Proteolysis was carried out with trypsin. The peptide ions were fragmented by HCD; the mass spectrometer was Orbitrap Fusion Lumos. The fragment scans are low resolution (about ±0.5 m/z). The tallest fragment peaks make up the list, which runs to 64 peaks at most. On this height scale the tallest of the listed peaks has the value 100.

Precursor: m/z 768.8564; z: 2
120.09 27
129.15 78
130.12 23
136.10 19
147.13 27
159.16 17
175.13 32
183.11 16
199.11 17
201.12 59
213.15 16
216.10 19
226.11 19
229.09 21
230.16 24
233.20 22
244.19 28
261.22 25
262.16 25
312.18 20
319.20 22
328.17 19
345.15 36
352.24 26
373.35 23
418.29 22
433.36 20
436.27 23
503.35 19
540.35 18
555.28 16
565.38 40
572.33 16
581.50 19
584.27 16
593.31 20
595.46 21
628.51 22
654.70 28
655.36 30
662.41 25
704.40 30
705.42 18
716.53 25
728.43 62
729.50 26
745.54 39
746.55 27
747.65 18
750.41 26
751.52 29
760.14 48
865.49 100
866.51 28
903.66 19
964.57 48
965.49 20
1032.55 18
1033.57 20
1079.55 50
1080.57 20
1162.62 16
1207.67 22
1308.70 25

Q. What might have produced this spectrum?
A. EVTQDVHYENFR (confidence 99%)

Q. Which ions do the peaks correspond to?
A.
- y1 +R, 175.13
- y3 +NF, 436.27
- y4 +E, 565.38
- y5 +Y, 728.43
- y6 +H, 865.49
- y6²⁺, 433.36
- y7 +V, 964.57
- y8 +D, 1079.55
- y8²⁺, 540.35
- y9 +Q, 1207.67
- y10 +T, 1308.70
- y11²⁺ +V, 704.40
- b2 +EV, 229.09
- y3-H2O, 418.29
- b3-H2O, 312.18
- b5-H2O, 555.28
- b6-NH3, 655.36
- a2, 201.12
- prec-H2O²⁺, 760.14
- imm. F, 120.09
- imm. Y, 136.10
- y5 iso1, 729.50
- y6 iso1, 866.51
- y7 iso1, 965.49
- y8 iso1, 1080.57

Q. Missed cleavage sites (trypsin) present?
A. None present.

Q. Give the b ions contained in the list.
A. b2.

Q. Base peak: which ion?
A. mz=865.49; ion=y6; description=the last 6 residues (HYENFR), charge 1+

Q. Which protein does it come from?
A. Septin (A0A913XTX6), residues 292 to 303 (shared; other genes: 1).